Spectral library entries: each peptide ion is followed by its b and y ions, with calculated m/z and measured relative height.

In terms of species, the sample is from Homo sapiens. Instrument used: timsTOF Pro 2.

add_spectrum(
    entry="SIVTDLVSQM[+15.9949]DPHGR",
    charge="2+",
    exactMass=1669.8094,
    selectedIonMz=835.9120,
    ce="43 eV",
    ms2=[(232.140,294,"y_2"),(300.192,253,"b_3"),(369.199,260,"y_3"),(401.239,222,"b_4"),(466.252,890,"y_4"),(516.266,363,"b_5"),(581.279,215,"y_5"),(629.350,630,"b_6"),(728.314,705,"y_6"),(728.419,188,"b_7"),(815.451,168,"b_8"),(856.373,335,"y_7"),(943.405,999,"y_8"),(943.509,215,"b_9"),(1042.474,581,"y_9"),(1090.545,236,"b_10"),(1155.557,195,"y_10"),(1205.572,373,"b_11"),(1270.584,130,"y_11"),(1302.625,65,"b_12"),(1371.632,157,"y_12"),(1439.683,178,"b_13"),(1470.701,315,"y_13")]
)

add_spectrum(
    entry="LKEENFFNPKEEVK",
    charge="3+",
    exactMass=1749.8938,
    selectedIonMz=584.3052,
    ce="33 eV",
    ms2=[(371.229,508,"b_3"),(375.224,587,"y_3"),(504.266,587,"y_4"),(614.314,973,"b_5"),(624.325,798,"b_10++"),(626.322,579,"y_10++"),(632.361,579,"y_5"),(688.846,920,"b_11++"),(690.843,719,"y_11++"),(729.414,535,"y_6"),(755.365,999,"y_12++"),(761.383,911,"b_6"),(819.412,973,"y_13++"),(843.457,543,"y_7"),(908.451,561,"b_7"),(990.525,473,"y_8"),(1137.594,517,"y_9"),(1251.637,412,"y_10")]
)

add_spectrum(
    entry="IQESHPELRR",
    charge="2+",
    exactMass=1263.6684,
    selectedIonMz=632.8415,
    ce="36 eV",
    ms2=[(371.193,969,"b_3"),(444.304,908,"y_3"),(595.283,772,"b_5"),(670.399,348,"y_5"),(807.458,469,"y_6"),(821.379,969,"b_7"),(894.490,318,"y_7"),(934.463,848,"b_8"),(1023.533,999,"y_8"),(1090.564,999,"b_9")]
)